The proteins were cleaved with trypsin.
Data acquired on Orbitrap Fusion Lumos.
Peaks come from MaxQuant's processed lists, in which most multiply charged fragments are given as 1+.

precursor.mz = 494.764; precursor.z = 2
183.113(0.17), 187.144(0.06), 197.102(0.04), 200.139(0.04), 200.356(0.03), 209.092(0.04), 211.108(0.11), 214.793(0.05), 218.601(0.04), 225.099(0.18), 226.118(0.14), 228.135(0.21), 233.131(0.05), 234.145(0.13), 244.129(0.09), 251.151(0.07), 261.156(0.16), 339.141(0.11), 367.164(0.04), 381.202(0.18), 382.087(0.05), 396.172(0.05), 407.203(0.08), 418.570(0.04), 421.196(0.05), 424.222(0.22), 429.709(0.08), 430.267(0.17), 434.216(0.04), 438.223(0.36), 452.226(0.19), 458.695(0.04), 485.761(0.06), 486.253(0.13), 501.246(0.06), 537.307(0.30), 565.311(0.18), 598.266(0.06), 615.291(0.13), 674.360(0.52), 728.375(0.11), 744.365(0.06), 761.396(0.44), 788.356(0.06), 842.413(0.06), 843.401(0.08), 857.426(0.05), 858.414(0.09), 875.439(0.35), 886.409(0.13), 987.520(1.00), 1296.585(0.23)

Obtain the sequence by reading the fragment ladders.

At charge 2+, a precursor m/z of 494.764 gives a neutral mass of 987.513 Da.

y series, C-terminal residue first, counted from water plus a proton (19.018):
y2 261.156: +242.138 = a gap that fits E + L/I, or K + N (order open)
y3 424.222: +163.066 = Y
y4 537.307: +113.085 = L/I
y5 674.360: +137.053 = H
y6 761.396: +87.036 = S
y7 875.439: +114.043 = N
MH+ - last y ion: 113.08 = L/I

b series | from N-terminus | start H+ (1.007):
b2 228.135: +227.128 = a gap that fits A + R, or L/I + N, or Q + V (order open)
b4 452.226: +224.091 = a gap that fits H + S (order open)
b5 565.311: +113.085 = L/I
b6 728.375: +163.064 = Y
b7 842.413: +114.038 = N
Whole peptide (MH+, less water) minus the last b ion: 128.10 = K

For the matched peptide, LNSHLYNK, the calculated mass is 987.514 Da. The ladders do not distinguish L from I.

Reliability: 0.99
Marked peaks: 261.156: y2 | 424.222: y3 | 537.307: y4 | 674.360: y5 | 761.396: y6 | 381.202: y6++ | 875.439: y7 | 438.223: y7++ | 228.135: b2 | 452.226: b4 | 565.311: b5 | 728.375: b6 | 842.413: b7 | 244.129: y2-NH3 | 744.365: y6-NH3 | 857.426: y7-H2O | 858.414: y7-NH3 | 429.709: y7-NH3++ | 211.108: b2-NH3 | 434.216: b4-H2O | 200.139: a2 | 485.761: precursor-H2O++ | 486.253: precursor-NH3++ | 197.102: int SH-CO | 225.099: int SH | 251.151: int HL | 339.141: int NSH | 501.246: int SHLY